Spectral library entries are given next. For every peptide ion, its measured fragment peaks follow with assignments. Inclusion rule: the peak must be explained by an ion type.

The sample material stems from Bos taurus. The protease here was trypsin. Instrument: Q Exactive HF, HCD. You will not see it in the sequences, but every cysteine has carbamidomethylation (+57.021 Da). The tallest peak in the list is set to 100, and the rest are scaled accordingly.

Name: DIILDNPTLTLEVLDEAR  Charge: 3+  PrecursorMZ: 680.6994
175.118 13 y1
201.123 100 a2
229.118 61 b2
246.157 19 y2
342.202 31 b3
343.158 5 int. LDN
413.239 12 int. PTLT
456.241 5 int. ILDN
490.226 22 y4
526.325 9 int. PTLTL
603.307 38 y5
702.374 32 y6
813.410 6 y7-18
831.420 41 y7
944.499 21 y8
1045.550 31 y9
1140.618 5 y10-18
1158.629 13 y10
1356.737 6 y12
Est. probability: 0.99